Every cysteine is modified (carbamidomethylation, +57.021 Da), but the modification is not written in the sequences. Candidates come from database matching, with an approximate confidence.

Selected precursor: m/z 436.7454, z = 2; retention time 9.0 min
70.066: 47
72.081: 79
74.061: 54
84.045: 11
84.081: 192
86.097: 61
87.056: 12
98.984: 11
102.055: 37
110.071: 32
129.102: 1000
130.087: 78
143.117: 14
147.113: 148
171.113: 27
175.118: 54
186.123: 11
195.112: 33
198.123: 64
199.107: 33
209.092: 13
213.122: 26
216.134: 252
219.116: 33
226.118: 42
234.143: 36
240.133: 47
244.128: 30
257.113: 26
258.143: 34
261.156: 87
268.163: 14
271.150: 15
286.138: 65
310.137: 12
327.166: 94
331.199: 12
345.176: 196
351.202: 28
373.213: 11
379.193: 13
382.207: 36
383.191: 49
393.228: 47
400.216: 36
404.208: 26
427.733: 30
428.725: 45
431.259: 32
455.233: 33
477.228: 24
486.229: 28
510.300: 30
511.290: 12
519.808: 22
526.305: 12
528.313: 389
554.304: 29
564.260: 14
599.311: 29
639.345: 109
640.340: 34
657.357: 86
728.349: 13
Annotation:
| m/z | ion |
|---|---|
| 70.066 | imm P |
| 84.045 | imm E-H2O |
| 84.081 | imm K-NH3 |
| 86.097 | imm L/I |
| 87.056 | imm N |
| 102.055 | imm E |
| 129.102 | y1-H2O |
| 130.087 | y1-NH3 |
| 143.117 | internal-GL-CO |
| 147.113 | y1 |
| 171.113 | internal-GL |
| 198.123 | b2-H2O |
| 199.107 | b2-NH3 |
| 216.134 | b2 |
| 240.133 | internal-KE-H2O |
| 244.128 | y2-NH3 |
| 258.143 | internal-KE |
| 261.156 | y2 |
| 268.163 | internal-PGL |
| 327.166 | b3-H2O |
| 345.176 | b3 |
| 382.207 | internal-PGLN |
| 393.228 | y7++ |
| 431.259 | y4 |
| 511.290 | y5-NH3 |
| 528.313 | y5 |
| 639.345 | y6-H2O |
| 657.357 | y6 |
Match: SKEPGLNK [very high]
Mods: none; Molecular formula: C37H65N11O13; Cleavages seen: 6 of 7; Residues whose order the peaks leave open: G5-L6

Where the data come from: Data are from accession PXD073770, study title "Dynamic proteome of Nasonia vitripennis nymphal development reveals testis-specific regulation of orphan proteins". The sample analysed here came from Nasonia vitripennis. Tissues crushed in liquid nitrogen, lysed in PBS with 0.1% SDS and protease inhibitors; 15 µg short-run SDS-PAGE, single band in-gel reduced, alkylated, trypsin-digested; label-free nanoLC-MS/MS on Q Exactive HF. For digestion, trypsin was used. The experiment used Q Exactive HF as its mass spectrometer.